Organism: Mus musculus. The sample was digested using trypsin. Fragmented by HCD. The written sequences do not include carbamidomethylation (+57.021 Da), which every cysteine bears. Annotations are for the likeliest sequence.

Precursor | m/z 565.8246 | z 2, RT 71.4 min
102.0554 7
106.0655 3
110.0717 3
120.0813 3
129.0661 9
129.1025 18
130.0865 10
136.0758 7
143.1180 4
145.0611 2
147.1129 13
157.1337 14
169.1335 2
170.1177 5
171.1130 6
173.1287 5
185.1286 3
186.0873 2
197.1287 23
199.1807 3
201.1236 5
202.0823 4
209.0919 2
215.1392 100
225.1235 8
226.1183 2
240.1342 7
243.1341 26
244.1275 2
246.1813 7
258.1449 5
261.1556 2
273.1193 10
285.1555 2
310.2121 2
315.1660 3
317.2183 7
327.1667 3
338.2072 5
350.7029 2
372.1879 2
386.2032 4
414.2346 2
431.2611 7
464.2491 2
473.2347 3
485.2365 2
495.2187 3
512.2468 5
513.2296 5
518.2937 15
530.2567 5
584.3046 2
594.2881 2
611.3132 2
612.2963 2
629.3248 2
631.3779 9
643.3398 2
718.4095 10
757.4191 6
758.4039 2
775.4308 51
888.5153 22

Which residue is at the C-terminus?
Lysine, symbol K.

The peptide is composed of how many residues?
It has 11 residues.

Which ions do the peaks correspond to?
y(1) +K = 147.1129, y(2) +V = 246.1813, y(3) +A = 317.2183, y(4) +N = 431.2611, y(5) +S = 518.2937, y(6) +L = 631.3779, y(7) +S = 718.4095, y(8) +G = 775.4308, y(9) +I = 888.5153, b(2) +EI = 243.1341, y(1)-H2O = 129.1025, y(1)-NH3 = 130.0865, y(4)-NH3 = 414.2346, y(7)-H2O²⁺ = 350.7029, y(8)-H2O = 757.4191, y(8)-NH3 = 758.4039, b(2)-H2O = 225.1235, b(3)-H2O = 338.2072, a(1) = 102.0554, a(2) = 215.1392, int(IG-CO) = 143.1180, int(GS) = 145.0611, int(IG) = 171.1130, int(SL-CO) = 173.1287, int(NA) = 186.0873, int(SL) = 201.1236, int(SN) = 202.0823, int(IGS-H2O) = 240.1342, int(IGS) = 258.1449, int(SNA) = 273.1193, int(NAV) = 285.1555, int(LSN) = 315.1660, int(SNAV) = 372.1879, int(LSNA) = 386.2032

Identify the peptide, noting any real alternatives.
EIIGSLSNAVK (confidence 99%)